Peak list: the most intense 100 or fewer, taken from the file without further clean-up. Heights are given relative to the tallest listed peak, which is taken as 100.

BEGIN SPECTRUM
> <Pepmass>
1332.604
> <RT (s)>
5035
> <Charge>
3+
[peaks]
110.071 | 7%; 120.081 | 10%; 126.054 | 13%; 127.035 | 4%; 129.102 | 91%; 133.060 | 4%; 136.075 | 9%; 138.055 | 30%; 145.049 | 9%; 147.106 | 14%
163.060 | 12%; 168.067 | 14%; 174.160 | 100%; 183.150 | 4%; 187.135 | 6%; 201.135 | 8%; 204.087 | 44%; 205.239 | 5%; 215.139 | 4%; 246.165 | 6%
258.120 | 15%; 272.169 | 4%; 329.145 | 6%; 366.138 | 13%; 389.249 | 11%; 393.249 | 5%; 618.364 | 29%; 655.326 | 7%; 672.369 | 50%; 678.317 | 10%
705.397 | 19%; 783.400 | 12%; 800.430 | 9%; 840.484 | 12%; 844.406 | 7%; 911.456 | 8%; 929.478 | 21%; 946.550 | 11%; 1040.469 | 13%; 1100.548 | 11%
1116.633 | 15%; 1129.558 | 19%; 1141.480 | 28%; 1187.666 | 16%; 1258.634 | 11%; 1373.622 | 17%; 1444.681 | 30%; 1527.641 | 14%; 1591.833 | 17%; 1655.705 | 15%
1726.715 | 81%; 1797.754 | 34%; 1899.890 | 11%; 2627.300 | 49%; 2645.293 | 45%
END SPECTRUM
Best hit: [Gln->pyro-Glu]-QGWGDDEKELEQEQAAIADAAAELAEDAEEQPADNKK
Match confidence: probable
PTMs: cyclisation to pyroglutamate on the N-terminus
Monoisotopic mass: 3994.7828 Da
Share of listed intensity explained: 44%
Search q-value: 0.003
Observed mass: 3994.790 Da
Assignments:
389.25	y3
672.37	y6
800.43	y7
929.48	y8
1129.56	y10
1373.62	y12
1444.68	y13
1899.89	y18
1141.48	b10
1527.64	b13
1655.71	b14
1726.72	b15
1797.75	b16
129.10	y1-H2O
783.40	y7-NH3
911.46	y8-H2O
678.32	y12-H2O 2+
329.15	internal-EQA

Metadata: The proteins had been digested by trypsin.